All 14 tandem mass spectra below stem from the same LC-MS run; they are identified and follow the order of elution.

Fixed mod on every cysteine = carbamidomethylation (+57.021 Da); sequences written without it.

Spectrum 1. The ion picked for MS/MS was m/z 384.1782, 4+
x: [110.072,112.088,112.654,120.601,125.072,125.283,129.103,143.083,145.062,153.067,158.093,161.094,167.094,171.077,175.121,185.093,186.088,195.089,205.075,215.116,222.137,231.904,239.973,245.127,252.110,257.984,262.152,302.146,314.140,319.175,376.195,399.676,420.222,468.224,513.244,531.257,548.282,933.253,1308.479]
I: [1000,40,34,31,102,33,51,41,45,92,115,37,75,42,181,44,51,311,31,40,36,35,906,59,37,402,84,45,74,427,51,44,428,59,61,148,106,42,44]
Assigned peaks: imm. H = 110.072 | imm. R-NH3 = 112.088 | internal SG = 145.062 | y1-NH3 = 158.093 | a2 = 167.094 | y1 = 175.121 | internal GQ = 186.088 | b2 = 195.089 | y2-NH3 = 245.127 | internal GHG = 252.110 | y2 = 262.152 | y3-NH3 = 302.146 | b3-H2O = 314.140 | y3 = 319.175 | b8++ = 399.676 | y4 = 420.222 | y5-NH3 = 531.257 | y5 = 548.282
Proposed peptides:
1. HGHSGHGQSTQTGSR | confident, 99%
Formula: C59H92N26O23
Mass error: +0.5 ppm
Explained intensity: 60%
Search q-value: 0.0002
Taxon: Homo sapiens
Order not shown by the fragments: H1-G2, H3-Q8, S9-T10

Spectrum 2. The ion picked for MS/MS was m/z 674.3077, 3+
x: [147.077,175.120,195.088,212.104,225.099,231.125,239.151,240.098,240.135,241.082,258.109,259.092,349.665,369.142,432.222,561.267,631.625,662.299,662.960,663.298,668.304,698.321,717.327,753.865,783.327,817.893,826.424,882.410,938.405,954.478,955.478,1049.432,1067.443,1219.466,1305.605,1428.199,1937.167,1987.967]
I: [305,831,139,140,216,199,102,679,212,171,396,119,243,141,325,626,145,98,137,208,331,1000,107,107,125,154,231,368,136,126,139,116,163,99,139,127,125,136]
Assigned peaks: y1 = 175.120 | b2-H2O = 240.098 | b2-NH3 = 241.082 | b2 = 258.109 | internal EE = 259.092 | y5++ = 349.665 | b3-H2O = 369.142 | y3 = 432.222 | y4 = 561.267 | b10++ = 662.299 | precursor-H2O+++ = 668.304 | y5 = 698.321 | b6-H2O = 783.327 | y12++ = 817.893 | y6 = 826.424 | y13++ = 882.410 | b7 = 938.405 | y7 = 954.478 | y7 isotope = 955.478 | b8-H2O = 1049.432 | b8 = 1067.443
Proposed peptides:
1. EQEEERHEQKHEQER | confident, 99%
Formula: C80H125N29O33
Mass error: +0.9 ppm
Explained intensity: 71%
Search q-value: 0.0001
Taxon: Homo sapiens
Order not shown by the fragments: E1-Q2, E4-H7, Q13-E14

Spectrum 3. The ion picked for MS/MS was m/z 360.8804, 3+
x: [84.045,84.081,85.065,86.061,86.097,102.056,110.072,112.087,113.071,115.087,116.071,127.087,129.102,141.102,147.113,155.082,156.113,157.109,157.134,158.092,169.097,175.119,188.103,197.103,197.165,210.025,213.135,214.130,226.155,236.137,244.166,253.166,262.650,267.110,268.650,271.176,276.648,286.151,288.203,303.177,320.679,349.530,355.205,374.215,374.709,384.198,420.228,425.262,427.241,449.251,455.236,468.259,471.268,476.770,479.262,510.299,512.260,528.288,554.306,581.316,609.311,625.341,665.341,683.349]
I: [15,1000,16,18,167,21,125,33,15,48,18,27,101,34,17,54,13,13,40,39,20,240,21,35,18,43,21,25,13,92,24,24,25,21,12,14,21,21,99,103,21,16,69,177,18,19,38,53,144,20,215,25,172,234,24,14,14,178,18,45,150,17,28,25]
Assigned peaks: imm. E-H2O = 84.045 | imm. K-NH3 = 84.081 | imm. L/I = 86.097 | imm. E = 102.056 | imm. H = 110.072 | imm. R-NH3 = 112.087 | y1-H2O = 157.109 | y1-NH3 = 158.092 | y1 = 175.119 | y3++ = 213.135 | y4-H2O++ = 268.650 | y2-NH3 = 271.176 | y2 = 288.203 | precursor-NH3+++ = 355.205 | y6++ = 420.228 | y3 = 425.262 | y7-NH3++ = 468.259 | y7++ = 476.770 | b4-NH3 = 510.299 | y4 = 554.306 | y5-H2O = 665.341 | y5 = 683.349
Proposed peptides:
1. KLREEHIR | confident, 99%
Formula: C46H81N17O13
Mass error: -0.6 ppm
Explained intensity: 52%
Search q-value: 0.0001
Taxon: Homo sapiens
Order not shown by the fragments: none

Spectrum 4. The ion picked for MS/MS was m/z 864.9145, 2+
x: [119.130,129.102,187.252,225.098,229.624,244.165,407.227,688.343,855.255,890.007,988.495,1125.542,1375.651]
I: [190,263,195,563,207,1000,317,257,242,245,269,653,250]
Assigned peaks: y1-H2O = 129.102 | b2 = 225.098 | y2 = 244.165 | y3 = 407.227 | y6 = 688.343 | y9 = 988.495 | y10 = 1125.542
Proposed peptides:
1. HSEHIHTQAGSHYPK | fairly confident, 90%
Formula: C75H109N25O23
Mass error: +0.9 ppm
Explained intensity: 71%
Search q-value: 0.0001
Taxon: Homo sapiens
Order not shown by the fragments: H1-S2, E3-I5, T7-A9, G10-H12, P14-K15

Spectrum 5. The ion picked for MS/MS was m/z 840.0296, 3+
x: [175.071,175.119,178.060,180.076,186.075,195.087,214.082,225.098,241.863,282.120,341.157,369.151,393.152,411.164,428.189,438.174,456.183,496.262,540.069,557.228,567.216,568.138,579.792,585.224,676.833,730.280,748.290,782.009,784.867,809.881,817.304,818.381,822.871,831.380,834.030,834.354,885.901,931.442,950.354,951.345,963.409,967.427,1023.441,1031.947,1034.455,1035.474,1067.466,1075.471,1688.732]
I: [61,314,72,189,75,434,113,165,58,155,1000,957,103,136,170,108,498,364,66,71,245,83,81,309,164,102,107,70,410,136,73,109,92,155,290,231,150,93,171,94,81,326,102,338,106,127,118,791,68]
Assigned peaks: b2 = 175.071 | y1 = 175.119 | internal GH = 195.087 | b3-H2O = 214.082 | internal HS = 225.098 | internal SGH = 282.120 | a4 = 341.157 | b4 = 369.151 | internal GHSE = 411.164 | a5 = 428.189 | b5-H2O = 438.174 | b5 = 456.183 | y4 = 496.262 | a6 = 557.228 | b6-H2O = 567.216 | y10++ = 579.792 | b6 = 585.224 | y12++ = 676.833 | b7-H2O = 730.280 | b7 = 748.290 | y21+++ = 782.009 | y14++ = 784.867 | b8-H2O = 817.304 | precursor-H2O+++ = 834.030 | precursor-NH3+++ = 834.354 | y16++ = 885.901 | b9 = 950.354 | y17++ = 967.427 | y18-NH3++ = 1023.441 | y18++ = 1031.947 | y19++ = 1075.471
Proposed peptides:
1. SSGHSEYSDSEGHSGFSQRPHSR | fairly confident, 90%
Formula: C102H148N36O40
Mass error: +0.6 ppm
Explained intensity: 82%
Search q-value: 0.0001
Taxon: Homo sapiens
Order not shown by the fragments: G3-H4, S8-D9, S10-E11, G12-H13, S14-R19, P20-S22

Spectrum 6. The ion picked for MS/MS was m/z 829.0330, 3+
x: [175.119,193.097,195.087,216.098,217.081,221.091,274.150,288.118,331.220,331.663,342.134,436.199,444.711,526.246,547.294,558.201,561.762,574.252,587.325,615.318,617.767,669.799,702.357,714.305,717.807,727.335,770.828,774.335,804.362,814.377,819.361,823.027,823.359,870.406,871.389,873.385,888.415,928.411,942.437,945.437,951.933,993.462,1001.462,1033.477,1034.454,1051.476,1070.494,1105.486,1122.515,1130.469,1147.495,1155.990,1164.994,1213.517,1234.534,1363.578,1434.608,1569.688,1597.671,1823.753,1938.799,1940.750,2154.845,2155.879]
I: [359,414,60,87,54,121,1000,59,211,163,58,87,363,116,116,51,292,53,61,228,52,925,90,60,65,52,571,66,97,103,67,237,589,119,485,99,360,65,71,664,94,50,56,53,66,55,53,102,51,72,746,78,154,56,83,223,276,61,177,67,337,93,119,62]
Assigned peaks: y1 = 175.119 | internal SQ = 216.098 | internal SE = 217.081 | y4++ = 274.150 | internal SEA = 288.118 | y2 = 331.220 | y5++ = 331.663 | y7-NH3++ = 436.199 | y7++ = 444.711 | y8++ = 526.246 | y4 = 547.294 | internal PEDSE = 558.201 | y9++ = 561.762 | b11++ = 574.252 | a6 = 587.325 | b6 = 615.318 | b12++ = 617.767 | y11++ = 669.799 | b7 = 702.357 | internal PEDSER = 714.305 | b14++ = 717.807 | y13++ = 770.828 | y6-NH3 = 774.335 | precursor-H2O+++ = 823.027 | precursor-NH3+++ = 823.359 | y7-H2O = 870.406 | y7-NH3 = 871.389 | y7 = 888.415 | b9-NH3 = 928.411 | b9 = 945.437 | y8-H2O = 1033.477 | y8-NH3 = 1034.454 | y8 = 1051.476 | y9-NH3 = 1105.486 | y9 = 1122.515 | b11-NH3 = 1130.469 | b11 = 1147.495 | b21++ = 1155.990 | y21++ = 1164.994 | b12 = 1234.534 | b13 = 1363.578 | b14 = 1434.608 | b15 = 1597.671 | b17 = 1823.753 | b18 = 1938.799
Proposed peptides:
1. RQGSSVSQDSDSEAYPEDSERR | confident, 99%
Formula: C97H153N33O44
Mass error: +0.9 ppm
Explained intensity: 85%
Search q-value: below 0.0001
Taxon: Homo sapiens
Order not shown by the fragments: Q2-V6, Q8-D9, S10-D11, P16-E17, S19-E20

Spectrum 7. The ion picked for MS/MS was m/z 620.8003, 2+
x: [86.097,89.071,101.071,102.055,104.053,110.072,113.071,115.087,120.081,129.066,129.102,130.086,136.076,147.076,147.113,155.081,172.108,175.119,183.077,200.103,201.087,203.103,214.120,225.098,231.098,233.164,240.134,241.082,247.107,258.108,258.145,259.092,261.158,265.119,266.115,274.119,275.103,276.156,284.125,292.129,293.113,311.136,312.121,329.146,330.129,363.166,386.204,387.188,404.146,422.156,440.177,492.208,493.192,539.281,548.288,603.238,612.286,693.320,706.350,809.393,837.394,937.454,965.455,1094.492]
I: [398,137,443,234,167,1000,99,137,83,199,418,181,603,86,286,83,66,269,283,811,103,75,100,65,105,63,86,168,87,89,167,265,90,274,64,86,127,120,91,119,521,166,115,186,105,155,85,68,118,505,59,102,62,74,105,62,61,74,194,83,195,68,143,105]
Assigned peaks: imm. L/I = 86.097 | imm. Q = 101.071 | imm. E = 102.055 | imm. M = 104.053 | y1-H2O = 129.102 | y1-NH3 = 130.086 | imm. Y = 136.076 | y1 = 147.113 | y2-H2O = 258.145 | y2 = 276.156 | y3-H2O = 386.204 | y3-NH3 = 387.188 | b4 = 548.288 | precursor-NH3++ = 612.286 | y6 = 693.320 | b6 = 706.350 | a7 = 809.393 | b7 = 837.394 | a8 = 937.454 | b8 = 965.455 | b9 = 1094.492
Proposed peptides:
1. RYLDSAMQEK | fairly confident, 90%
Formula: C52H85N15O18S
Mass error: -4.6 ppm
Explained intensity: 36%
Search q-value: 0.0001
Taxon: Homo sapiens
Order not shown by the fragments: R1-D4, S5-A6

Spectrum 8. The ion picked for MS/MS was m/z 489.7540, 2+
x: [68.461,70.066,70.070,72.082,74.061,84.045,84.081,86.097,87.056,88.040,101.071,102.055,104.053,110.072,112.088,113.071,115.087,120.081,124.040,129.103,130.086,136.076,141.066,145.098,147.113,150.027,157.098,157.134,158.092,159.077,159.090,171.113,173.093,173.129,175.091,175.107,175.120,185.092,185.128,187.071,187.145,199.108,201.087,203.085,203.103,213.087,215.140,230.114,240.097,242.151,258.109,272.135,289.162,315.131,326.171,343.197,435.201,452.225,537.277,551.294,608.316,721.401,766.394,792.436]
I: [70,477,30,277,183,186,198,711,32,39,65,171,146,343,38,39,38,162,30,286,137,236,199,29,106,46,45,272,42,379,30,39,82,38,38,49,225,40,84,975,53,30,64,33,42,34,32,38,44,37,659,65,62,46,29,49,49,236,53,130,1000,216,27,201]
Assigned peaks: imm. V = 72.082 | imm. E-H2O = 84.045 | imm. L/I = 86.097 | imm. N = 87.056 | imm. E = 102.055 | imm. R-NH3 = 112.088 | internal GV-CO = 129.103 | imm. Y = 136.076 | internal GV = 157.098 | internal AL-CO = 157.134 | y1-NH3 = 158.092 | a2 = 159.077 | internal LG = 171.113 | internal EA-CO = 173.093 | y1 = 175.120 | internal AL = 185.128 | b2 = 187.071 | internal EA = 201.087 | a3 = 230.114 | b3-H2O = 240.097 | internal ALG = 242.151 | b3 = 258.109 | y2-NH3 = 272.135 | y2 = 289.162 | y3-NH3 = 435.201 | y3 = 452.225 | y4 = 551.294 | y5 = 608.316 | y6 = 721.401 | y7 = 792.436
Proposed peptides:
1. GEALGVYNR | confident, 99%
Formula: C42H67N13O14
Mass error: +0.4 ppm
Explained intensity: 70%
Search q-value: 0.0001
Taxon: Homo sapiens
Order not shown by the fragments: G1-E2

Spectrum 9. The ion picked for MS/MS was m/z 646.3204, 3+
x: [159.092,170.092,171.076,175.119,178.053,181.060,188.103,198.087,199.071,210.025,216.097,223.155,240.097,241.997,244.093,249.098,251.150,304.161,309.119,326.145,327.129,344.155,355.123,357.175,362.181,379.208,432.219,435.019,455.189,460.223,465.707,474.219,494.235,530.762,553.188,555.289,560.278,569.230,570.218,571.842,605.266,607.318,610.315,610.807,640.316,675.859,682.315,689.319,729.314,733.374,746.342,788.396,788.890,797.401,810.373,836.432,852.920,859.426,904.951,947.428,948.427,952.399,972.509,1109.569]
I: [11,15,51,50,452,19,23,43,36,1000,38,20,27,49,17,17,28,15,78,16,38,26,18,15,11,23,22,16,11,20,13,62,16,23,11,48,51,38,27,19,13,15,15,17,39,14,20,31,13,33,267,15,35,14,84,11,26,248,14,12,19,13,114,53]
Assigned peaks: y1 = 175.119 | a2 = 188.103 | b2-H2O = 198.087 | b2-NH3 = 199.071 | b2 = 216.097 | internal HL-CO = 223.155 | internal QD = 244.093 | internal HL = 251.150 | y2 = 304.161 | b3-H2O = 326.145 | b3-NH3 = 327.129 | b3 = 344.155 | internal QDL = 357.175 | internal LQH = 379.208 | y3 = 432.219 | b4-NH3 = 455.189 | b8-H2O++ = 474.219 | internal DLQH = 494.235 | b9-H2O++ = 530.762 | y9++ = 555.289 | y4 = 560.278 | b5-H2O = 569.230 | b5-NH3 = 570.218 | y10-H2O++ = 610.315 | y10-NH3++ = 610.807 | precursor-H2O+++ = 640.316 | y11++ = 675.859 | b6-H2O = 682.315 | y5 = 689.319 | y6-NH3 = 729.314 | y12++ = 733.374 | y6 = 746.342 | y13-H2O++ = 788.396 | y13-NH3++ = 788.890 | y13++ = 797.401 | b7-H2O = 810.373 | y14-NH3++ = 852.920 | y7 = 859.426 | y15++ = 904.951 | b8-H2O = 947.428 | y8 = 972.509 | y9 = 1109.569
Proposed peptides:
1. QSQQDLQHLLGEQQER | confident, 99%
Formula: C79H129N27O30
Mass error: -0.3 ppm
Explained intensity: 48%
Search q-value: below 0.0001
Taxon: Homo sapiens
Order not shown by the fragments: L6-Q7

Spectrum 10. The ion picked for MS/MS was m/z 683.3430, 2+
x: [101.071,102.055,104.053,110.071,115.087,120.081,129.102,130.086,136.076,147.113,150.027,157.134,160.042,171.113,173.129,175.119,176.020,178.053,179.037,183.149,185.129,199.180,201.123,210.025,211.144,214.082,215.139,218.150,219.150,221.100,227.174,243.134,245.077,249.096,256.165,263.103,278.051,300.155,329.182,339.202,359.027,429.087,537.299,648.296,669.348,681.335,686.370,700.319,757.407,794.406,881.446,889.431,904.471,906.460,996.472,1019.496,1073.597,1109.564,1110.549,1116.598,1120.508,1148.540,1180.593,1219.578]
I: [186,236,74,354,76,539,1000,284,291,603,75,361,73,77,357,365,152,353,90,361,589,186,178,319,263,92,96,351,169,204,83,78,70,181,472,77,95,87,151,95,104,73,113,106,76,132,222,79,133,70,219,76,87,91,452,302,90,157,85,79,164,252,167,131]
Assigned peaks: imm. E = 102.055 | imm. M = 104.053 | imm. F = 120.081 | y1-H2O = 129.102 | y1-NH3 = 130.086 | y1 = 147.113 | y2-NH3 = 201.123 | y2 = 218.150 | internal IDA = 300.155 | y3-H2O = 329.182 | b6 = 686.370 | b7 = 757.407 | b8 = 904.471 | b9 = 1019.496 | b10 = 1148.540 | b11 = 1219.578
Proposed peptides:
1. RLGMIDAFDEAK | confident, 99%
Formula: C59H96N16O19S
Mass error: -3.2 ppm
Explained intensity: 35%
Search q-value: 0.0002
Taxon: Homo sapiens
Order not shown by the fragments: R1-D6

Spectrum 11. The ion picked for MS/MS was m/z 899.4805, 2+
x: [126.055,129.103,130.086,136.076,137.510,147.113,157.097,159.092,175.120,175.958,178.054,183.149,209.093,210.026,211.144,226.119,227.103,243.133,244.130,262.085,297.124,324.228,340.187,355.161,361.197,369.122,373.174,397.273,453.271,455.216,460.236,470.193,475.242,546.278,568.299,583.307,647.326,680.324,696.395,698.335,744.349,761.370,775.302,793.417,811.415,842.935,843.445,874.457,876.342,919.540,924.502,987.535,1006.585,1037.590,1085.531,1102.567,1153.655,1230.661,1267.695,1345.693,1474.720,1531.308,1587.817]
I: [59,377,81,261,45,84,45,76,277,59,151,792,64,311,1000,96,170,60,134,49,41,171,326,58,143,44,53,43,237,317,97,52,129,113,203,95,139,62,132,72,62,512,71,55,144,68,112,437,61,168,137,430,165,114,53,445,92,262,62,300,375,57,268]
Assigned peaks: imm. W = 159.092 | y1 = 175.120 | a2 = 183.149 | b2 = 211.144 | internal IE = 243.133 | internal DK = 244.130 | b3 = 324.228 | internal PIE = 340.187 | internal EDK-H2O = 355.161 | y2 = 361.197 | internal EDK = 373.174 | b4 = 453.271 | internal PIED = 455.216 | y3 = 475.242 | y4 = 546.278 | b5 = 568.299 | internal PIEDK = 583.307 | y5 = 647.326 | b6 = 696.395 | internal PIEDKD = 698.335 | y6-NH3 = 744.349 | y6 = 761.370 | b7-H2O = 793.417 | b7 = 811.415 | y14++ = 842.935 | y7 = 874.457 | b8 = 924.502 | y8 = 987.535 | b9 = 1037.590 | y9-NH3 = 1085.531 | y9 = 1102.567 | y10 = 1230.661 | y11 = 1345.693 | y12 = 1474.720 | y13 = 1587.817
Proposed peptides:
1. IPIEDKDLINTANWR | confident, 99%
Formula: C80H128N22O25
Mass error: +2.4 ppm
Explained intensity: 73%
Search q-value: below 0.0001
Taxon: Homo sapiens
Order not shown by the fragments: none

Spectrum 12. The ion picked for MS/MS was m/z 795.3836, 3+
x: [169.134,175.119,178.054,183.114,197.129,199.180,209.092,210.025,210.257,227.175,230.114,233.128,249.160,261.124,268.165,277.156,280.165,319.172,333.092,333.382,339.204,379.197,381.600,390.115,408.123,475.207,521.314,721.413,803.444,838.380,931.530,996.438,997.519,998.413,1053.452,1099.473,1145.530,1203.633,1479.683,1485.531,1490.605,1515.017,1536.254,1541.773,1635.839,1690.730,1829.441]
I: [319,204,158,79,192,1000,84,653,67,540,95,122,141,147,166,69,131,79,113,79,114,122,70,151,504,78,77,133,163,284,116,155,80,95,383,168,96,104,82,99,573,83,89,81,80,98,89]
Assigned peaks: y1 = 175.119 | a2 = 199.180 | b2 = 227.175 | internal AAS = 230.114 | internal PVA = 268.165 | internal PVAA = 339.204 | y7 = 838.380 | y8 = 998.413 | y12 = 1490.605 | y14 = 1690.730
Proposed peptides:
1. LIEPVAASLPYMTCPGNHEER | fairly confident, 90%
Formula: C103H162N28O33S2
Mass error: -0.5 ppm
Explained intensity: 37%
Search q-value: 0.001
Taxon: Homo sapiens
Order not shown by the fragments: E3-A7, S8-L9, P10-T13, P15-E20

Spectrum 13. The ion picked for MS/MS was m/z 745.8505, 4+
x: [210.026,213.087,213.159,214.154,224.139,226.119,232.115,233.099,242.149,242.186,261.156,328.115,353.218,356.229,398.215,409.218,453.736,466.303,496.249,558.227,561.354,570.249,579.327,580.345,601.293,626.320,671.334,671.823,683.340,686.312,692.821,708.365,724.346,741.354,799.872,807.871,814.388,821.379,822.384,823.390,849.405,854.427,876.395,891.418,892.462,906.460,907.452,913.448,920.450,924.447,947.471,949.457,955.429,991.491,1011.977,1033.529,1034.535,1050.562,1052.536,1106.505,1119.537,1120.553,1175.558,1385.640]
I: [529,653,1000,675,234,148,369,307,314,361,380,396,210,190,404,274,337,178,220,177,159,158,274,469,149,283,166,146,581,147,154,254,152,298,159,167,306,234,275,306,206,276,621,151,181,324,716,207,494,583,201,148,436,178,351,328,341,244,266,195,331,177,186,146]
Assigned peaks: a2 = 214.154 | b2-H2O = 224.139 | b2 = 242.149 | y2 = 261.156 | internal PDD = 328.115 | internal LKN = 356.229 | y3 = 398.215 | b8-H2O++ = 453.736 | b4-NH3 = 466.303 | y8++ = 496.249 | b5-NH3 = 580.345 | y5 = 626.320 | y17+++ = 686.312 | y11++ = 692.821 | y6 = 741.354 | y13++ = 799.872 | b21+++ = 823.390 | y14++ = 849.405 | y7 = 854.427 | b8-H2O = 906.460 | b8-NH3 = 907.452 | y8 = 991.491 | y9 = 1106.505 | b10-NH3 = 1119.537
Proposed peptides:
1. QILKNPDDPDM[Oxidation]VDVFMDHLDIDHNK | fairly confident, 95%
Formula: C128H198N34O44S2
Mass error: -0.5 ppm
Explained intensity: 38%
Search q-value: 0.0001
Taxon: Homo sapiens
Order not shown by the fragments: Q1-I2, L3-D8, P9-M11, D13-V14, F15-M16, N24-K25

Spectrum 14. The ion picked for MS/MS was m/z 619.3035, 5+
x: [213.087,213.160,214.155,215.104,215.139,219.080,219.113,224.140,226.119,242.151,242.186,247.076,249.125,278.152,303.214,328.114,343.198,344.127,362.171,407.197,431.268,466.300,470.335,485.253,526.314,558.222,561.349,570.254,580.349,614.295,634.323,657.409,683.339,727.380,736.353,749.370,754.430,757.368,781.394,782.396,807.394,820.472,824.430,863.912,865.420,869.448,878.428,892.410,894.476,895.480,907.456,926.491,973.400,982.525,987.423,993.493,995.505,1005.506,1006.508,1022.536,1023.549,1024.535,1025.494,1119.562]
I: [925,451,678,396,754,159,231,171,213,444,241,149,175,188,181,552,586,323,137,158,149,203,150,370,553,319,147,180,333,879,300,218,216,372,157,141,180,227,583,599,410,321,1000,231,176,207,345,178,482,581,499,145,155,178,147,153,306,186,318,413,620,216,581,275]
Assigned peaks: a2 = 214.155 | b2-H2O = 224.140 | b2 = 242.151 | b4-NH3 = 466.300 | y4 = 526.314 | b5-NH3 = 580.349 | y11++ = 683.339 | y6 = 754.430 | y14++ = 863.912 | y7 = 869.448 | b8-NH3 = 907.456 | y8 = 982.525
Proposed peptides:
1. QILKNPDDPDMVDVFMDHLDIDHNKK | fairly confident, 90%
Formula: C134H210N36O44S2
Mass error: +2.2 ppm
Explained intensity: 18%
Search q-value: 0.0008
Taxon: Homo sapiens
Order not shown by the fragments: Q1-I2, L3-V12, D13-F15, M16-H18, I21-D22, H23-K26

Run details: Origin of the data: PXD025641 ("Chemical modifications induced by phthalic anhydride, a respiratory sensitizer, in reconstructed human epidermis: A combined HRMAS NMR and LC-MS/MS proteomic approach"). Organism: Homo sapiens. Sample details: material: reconstructed human epidermis; treatment: phthalic anhydride (13C). Digestion enzyme: trypsin. Spectra from Q Exactive HF.